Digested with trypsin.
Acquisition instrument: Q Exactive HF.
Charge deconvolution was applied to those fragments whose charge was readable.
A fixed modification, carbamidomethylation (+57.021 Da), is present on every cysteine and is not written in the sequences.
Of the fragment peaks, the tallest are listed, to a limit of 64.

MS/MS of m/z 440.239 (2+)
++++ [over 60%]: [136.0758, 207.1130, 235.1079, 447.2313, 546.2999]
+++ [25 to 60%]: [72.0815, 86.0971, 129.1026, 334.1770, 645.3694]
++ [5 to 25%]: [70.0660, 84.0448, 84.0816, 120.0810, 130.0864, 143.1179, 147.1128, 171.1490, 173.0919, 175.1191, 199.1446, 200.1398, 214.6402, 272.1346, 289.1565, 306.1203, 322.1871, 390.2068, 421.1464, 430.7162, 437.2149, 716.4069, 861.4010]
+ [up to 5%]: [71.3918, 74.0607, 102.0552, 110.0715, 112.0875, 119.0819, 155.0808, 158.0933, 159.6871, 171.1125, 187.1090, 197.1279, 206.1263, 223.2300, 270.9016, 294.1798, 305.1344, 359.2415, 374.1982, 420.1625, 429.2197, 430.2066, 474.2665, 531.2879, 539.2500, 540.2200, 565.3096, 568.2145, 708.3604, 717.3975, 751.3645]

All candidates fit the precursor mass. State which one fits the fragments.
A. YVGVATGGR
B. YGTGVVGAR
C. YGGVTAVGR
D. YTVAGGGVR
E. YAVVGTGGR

YAVVGTGGR, choice E. Matches (b and y ions) = 4 for A, 2 for B, 2 for C, 2 for D and 8 for E.

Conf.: 0.99
Annotation: 235.1079 is b2, 447.2313 is y5, 546.2999 is y6, 136.0758 is Imm-Y, 207.1130 is a2, 645.3694 is y7, 72.0815 is Imm-V, 334.1770 is b3, 171.1490 is internal-VV-28, 175.1191 is y1, 716.4069 is y8, 143.1179 is internal-AV-28, 199.1446 is internal-VV, 390.2068 is y4, 272.1346 is y3-17, 430.2066 is y5-17, 171.1125 is internal-AV, 74.0607 is Imm-T, 158.0933 is y1-17, 429.2197 is y5-18, 112.0875 is Imm-R-17